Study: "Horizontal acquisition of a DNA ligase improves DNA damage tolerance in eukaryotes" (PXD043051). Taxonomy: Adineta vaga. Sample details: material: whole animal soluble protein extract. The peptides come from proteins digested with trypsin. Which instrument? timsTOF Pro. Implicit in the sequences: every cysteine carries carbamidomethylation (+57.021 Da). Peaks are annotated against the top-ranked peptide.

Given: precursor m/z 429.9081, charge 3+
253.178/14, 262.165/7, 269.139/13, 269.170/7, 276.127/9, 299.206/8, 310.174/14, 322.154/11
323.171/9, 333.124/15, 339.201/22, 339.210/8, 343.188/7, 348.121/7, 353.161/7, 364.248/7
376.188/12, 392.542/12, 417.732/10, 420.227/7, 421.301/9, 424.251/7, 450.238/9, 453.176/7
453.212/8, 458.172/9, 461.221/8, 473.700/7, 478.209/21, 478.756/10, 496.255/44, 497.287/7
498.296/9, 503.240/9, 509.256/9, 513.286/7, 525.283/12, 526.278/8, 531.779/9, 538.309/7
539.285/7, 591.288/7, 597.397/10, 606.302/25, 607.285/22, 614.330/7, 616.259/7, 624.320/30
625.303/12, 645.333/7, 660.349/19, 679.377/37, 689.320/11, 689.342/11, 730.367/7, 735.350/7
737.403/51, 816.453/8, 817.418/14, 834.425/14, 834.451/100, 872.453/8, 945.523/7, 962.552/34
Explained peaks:
310.174  y2 +YK
496.255  y3 +W
624.320  y4 +Q
737.403  y5 +I
834.451  y6 +P
417.732  y6(2+)
962.552  y7 +K
539.285  y8(2+) +D
606.302  y4-18
607.285  y4-17
817.418  y6-17
945.523  y7-17
339.201  int PIQ
478.209  int QWY
525.283  int PIQW
679.377  int PDKPIQ
Best match: LPDKPIQWYK
Probability correct: 99%
Mods: none
Share of listed intensity explained: 51%
Bond coverage: 7 of 9
Precursor neutral mass: 1286.702 Da
Stretches of unproven order: L1-P2, Y9-K10